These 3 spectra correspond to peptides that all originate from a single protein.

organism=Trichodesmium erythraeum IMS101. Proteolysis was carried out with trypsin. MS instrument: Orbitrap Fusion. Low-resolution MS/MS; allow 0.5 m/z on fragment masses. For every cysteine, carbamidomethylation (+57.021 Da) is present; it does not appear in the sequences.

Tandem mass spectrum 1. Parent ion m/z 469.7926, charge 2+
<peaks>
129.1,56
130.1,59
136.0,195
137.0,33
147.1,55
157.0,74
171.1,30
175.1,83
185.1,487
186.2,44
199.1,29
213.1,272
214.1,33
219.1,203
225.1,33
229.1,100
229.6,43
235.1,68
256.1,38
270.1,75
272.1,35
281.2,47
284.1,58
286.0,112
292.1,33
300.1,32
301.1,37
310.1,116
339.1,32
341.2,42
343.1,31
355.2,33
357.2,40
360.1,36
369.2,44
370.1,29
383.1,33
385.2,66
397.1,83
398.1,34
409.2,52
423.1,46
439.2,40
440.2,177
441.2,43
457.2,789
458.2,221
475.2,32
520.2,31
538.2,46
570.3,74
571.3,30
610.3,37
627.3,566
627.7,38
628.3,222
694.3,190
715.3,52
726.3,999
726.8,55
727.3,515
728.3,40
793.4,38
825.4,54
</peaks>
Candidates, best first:
  LVVGLPAGGR - confident, 99%
Peak assignments: 157.0 [y1-H2O] | 175.1 [y1] | 185.1 [a2] | 213.1 [b2] | 229.1 [y5 2+] | 272.1 [y3-NH3] | 284.1 [a3] | 286.0 [y6 2+] | 341.2 [a4] | 343.1 [y4-NH3] | 360.1 [y4] | 369.2 [b4] | 439.2 [y5-H2O] | 440.2 [y5-NH3] | 441.2 [y5-NH3 isotope] | 457.2 [y5] | 458.2 [y5 isotope] | 570.3 [y6] | 571.3 [y6 isotope] | 610.3 [y7-NH3] | 627.3 [y7] | 726.3 [y8] | 825.4 [y9]

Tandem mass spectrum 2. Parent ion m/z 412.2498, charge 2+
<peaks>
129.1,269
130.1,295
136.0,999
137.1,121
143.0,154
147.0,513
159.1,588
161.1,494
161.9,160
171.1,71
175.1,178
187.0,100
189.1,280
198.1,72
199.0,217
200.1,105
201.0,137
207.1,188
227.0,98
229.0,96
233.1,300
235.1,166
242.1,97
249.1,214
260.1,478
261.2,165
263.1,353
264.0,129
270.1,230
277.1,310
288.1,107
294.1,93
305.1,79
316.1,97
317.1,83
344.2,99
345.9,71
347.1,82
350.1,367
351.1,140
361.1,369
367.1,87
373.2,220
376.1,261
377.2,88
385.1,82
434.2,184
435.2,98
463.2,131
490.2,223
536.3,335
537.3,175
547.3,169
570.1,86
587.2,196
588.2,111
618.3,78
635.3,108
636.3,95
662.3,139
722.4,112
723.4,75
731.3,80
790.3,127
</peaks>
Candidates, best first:
  TSVYLIK - confident, 99%
Peak assignments: 136.0 [imm Y] | 147.0 [y1] | 161.1 [a2] | 171.1 [b2-H2O] | 189.1 [b2] | 242.1 [y2-H2O] | 260.1 [y2 or a3] | 270.1 [b3-H2O] | 288.1 [b3] | 373.2 [y3] | 536.3 [y4] | 618.3 [y5-NH3] | 635.3 [y5] | 722.4 [y6]

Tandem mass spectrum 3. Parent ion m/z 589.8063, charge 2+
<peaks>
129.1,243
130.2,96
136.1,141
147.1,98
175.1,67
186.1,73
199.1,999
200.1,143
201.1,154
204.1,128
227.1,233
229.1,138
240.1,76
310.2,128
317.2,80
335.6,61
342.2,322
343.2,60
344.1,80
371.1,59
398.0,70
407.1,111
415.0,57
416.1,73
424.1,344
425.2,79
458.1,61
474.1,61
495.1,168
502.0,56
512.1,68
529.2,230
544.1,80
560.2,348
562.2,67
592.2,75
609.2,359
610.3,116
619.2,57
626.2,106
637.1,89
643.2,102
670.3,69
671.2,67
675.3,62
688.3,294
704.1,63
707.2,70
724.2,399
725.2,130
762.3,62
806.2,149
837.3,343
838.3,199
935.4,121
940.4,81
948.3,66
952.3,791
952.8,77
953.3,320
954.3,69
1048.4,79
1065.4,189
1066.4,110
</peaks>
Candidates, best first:
  LLDLDNANYK - confident, 99%
Peak assignments: 136.1 [imm Y] | 147.1 [y1] | 199.1 [a2] | 227.1 [b2] | 310.2 [y2] | 342.2 [b3] | 407.1 [y3-NH3] | 424.1 [y3] | 425.2 [y3 isotope] | 495.1 [y4] | 592.2 [y5-NH3] | 609.2 [y5] | 610.3 [y5 isotope] | 707.2 [y6-NH3] | 724.2 [y6] | 725.2 [y6 isotope] | 837.3 [y7] | 838.3 [y7 isotope] | 935.4 [y8-NH3] | 952.3 [y8] | 1048.4 [y9-NH3] | 1065.4 [y9] | 1066.4 [y9 isotope]

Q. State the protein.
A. Uncharacterized protein (Tery_5011, Q10V01).

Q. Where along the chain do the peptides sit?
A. LLDLDNANYK (11-20), TSVYLIK (117-123), LVVGLPAGGR (157-166).

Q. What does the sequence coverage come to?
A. They cover 27 of 609 residues (4%).